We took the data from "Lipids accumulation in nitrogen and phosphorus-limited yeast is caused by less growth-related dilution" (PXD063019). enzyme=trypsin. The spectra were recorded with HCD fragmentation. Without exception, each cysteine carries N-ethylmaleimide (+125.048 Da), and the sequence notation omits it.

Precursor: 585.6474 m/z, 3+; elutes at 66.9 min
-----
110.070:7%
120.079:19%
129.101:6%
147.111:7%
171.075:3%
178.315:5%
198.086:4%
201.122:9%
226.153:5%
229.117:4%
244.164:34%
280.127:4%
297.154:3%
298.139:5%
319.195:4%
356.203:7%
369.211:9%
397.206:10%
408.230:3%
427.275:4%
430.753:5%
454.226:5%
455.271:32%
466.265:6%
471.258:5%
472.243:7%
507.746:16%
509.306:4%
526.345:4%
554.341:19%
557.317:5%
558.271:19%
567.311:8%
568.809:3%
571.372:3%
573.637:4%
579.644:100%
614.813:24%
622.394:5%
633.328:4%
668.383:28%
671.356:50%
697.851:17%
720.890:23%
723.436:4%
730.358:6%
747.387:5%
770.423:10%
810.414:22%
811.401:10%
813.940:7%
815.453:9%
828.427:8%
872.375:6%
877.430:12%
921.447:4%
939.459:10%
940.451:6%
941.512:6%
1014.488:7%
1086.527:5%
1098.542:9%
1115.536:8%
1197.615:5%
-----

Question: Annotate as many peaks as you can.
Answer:
147.111,y1 +K
244.164,y2 +P
730.358,y6
877.430,y7 +F
1014.488,y8 +H
507.746,y8(2+)
1115.536,y9 +T
558.271,y9(2+)
614.813,y10(2+) +I
671.356,y11(2+) +L
720.890,y12(2+) +V
770.423,y13(2+) +V
813.940,y14(2+) +S
129.101,y1-18
226.153,y2-18
198.086,b2-18
297.154,b3-18
298.139,b3-17
397.206,b4-17
509.306,b5-18
622.394,b6-18
723.436,b7-18
430.753,b8-18(2+)
568.809,b10-18(2+)
633.328,b11-18(2+)
697.851,b12-18(2+)
747.387,b13-18(2+)
579.644,precursor-18(3+)
201.122,internal EV-28
229.117,internal EV
110.070,imm(H)
120.079,imm(F)

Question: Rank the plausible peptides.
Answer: QSVVLITHFEEEVPK - firm, 99%